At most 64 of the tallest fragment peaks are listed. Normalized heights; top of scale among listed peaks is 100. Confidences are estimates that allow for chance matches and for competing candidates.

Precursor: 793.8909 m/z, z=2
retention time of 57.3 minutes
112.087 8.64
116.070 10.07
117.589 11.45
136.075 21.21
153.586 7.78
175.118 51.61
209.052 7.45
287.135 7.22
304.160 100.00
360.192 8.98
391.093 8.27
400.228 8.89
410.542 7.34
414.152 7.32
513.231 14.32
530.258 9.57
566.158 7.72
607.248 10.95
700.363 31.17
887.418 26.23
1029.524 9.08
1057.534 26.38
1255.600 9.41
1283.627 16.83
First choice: (-17.03)-QVLYREDGLPEER
Match probability: 90%
PTMs: cyclisation to pyroglutamate on the N-terminus; Formula: C69H107N19O24; Precursor mass error: -4.0 ppm; Matched intensity: 73%; Bond coverage: 4 of 12; Organism: Nitrospira moscoviensis; Neutral mass: 1585.767 Da
What each peak is:
y2 304.160
y1 175.118
y6 700.363
b9 1057.534
b7 887.418
Imm-Y 136.075
b11 1283.627
y4-NH3 513.231
y4 530.258
Imm-R-NH3 112.087
y2-NH3 287.135

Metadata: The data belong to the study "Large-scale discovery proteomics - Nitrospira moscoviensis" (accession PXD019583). Taxon: Nitrospira moscoviensis. Recorded for this sample: run type: fraction series; strain: M-1; genome: NZ_CP011801.1; material: cells; medium: NOB mineral salts medium with nitrite; setting: membrane bioreactor, steady state; extract: soluble protein fraction, high pH reversed-phase fractionated; fraction: high pH fraction 2. The protein sample was treated with trypsin for digestion. The instrument was Q Exactive.